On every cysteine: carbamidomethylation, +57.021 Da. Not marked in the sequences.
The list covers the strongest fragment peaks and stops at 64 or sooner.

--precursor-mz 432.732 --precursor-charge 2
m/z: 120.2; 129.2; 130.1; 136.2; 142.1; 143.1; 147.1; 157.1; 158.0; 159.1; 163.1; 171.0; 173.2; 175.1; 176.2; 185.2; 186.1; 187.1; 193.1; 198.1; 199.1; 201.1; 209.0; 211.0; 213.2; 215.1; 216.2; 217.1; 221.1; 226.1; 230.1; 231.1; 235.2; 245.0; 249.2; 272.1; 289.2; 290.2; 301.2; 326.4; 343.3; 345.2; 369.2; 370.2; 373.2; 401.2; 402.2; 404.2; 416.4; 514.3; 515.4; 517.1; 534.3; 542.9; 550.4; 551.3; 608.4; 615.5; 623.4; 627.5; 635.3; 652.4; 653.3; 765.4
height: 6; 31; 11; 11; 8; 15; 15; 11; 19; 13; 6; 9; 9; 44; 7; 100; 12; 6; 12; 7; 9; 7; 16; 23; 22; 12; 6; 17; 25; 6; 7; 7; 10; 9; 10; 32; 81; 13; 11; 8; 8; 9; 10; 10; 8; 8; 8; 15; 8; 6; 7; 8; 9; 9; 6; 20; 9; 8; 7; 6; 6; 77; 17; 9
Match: VITFDNR [99%]
Monoisotopic mass: 863.4501 Da; Backbone bonds with an ion: 6 of 6; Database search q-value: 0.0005
Annotation: Imm-F = 120.2, y(1)-H2O = 157.1, y(1) = 175.1, a(2) = 185.2, b(2) = 213.2, y(2) = 289.2, y(3) = 404.2, y(4)-NH3 = 534.3, y(4) = 551.3, y(5)-NH3 = 635.3, y(5) = 652.4, y(5) 13C = 653.3, y(6) = 765.4

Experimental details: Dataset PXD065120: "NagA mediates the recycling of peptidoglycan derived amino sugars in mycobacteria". Derived from Mycolicibacterium smegmatis. Conditions of this sample: material: whole cells; medium: Middlebrook 7H9; time: mid-exponential phase (OD600 0.8); genotype: nagA deletion mutant. Proteolytic enzyme: trypsin. The spectra were recorded on Orbitrap Fusion. MS2 resolution: low (0.5 m/z tolerance).